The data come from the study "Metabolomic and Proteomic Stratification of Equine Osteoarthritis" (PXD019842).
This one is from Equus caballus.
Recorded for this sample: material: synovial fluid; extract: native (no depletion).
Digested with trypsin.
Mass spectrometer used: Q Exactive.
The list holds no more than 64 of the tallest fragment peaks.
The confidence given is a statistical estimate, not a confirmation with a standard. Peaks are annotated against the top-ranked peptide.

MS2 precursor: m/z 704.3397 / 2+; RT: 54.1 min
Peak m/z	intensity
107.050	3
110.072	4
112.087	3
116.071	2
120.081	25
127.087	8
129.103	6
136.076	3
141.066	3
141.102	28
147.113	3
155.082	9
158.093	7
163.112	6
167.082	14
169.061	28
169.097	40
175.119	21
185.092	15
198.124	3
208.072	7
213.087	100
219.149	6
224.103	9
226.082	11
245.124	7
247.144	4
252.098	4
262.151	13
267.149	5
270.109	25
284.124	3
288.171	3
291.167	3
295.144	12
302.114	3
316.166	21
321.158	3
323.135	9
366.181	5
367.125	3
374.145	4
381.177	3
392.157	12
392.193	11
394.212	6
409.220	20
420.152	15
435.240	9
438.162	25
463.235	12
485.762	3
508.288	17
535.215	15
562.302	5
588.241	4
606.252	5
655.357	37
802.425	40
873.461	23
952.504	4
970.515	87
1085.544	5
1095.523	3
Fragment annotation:
175.119  y1
262.151  y2
409.220  y3
508.288  y4
655.357  y5
802.425  y6
873.461  y7
970.515  y8
485.762  y8 2+
1085.544  y9
169.061  b2
226.082  b3
323.135  b4
438.162  b5
535.215  b6
606.252  b7
158.093  y1-NH3
245.124  y2-NH3
392.193  y3-NH3
952.504  y8-H2O
208.072  b3-H2O
420.152  b5-H2O
588.241  b7-H2O
141.066  a2
127.087  internal GP-CO
141.102  internal PA-CO
155.082  internal GP
169.097  internal PA
185.092  internal PD-CO
213.087  internal PD
219.149  internal FV-CO
247.144  internal FV
252.098  internal N[-17.0265]GP
267.149  internal FF-CO
270.109  internal GPD
284.124  internal DPA
295.144  internal FF
316.166  internal PAF
366.181  internal AFF
367.125  internal N[-17.0265]GPD
381.177  internal PDPA
394.212  internal FFV
463.235  internal PAFF
562.302  internal PAFFV
112.087  immonium R-NH3
120.081  immonium F
Peptide: AN[-17.0265]GPDPAFFVFSR
Confidence: 0.75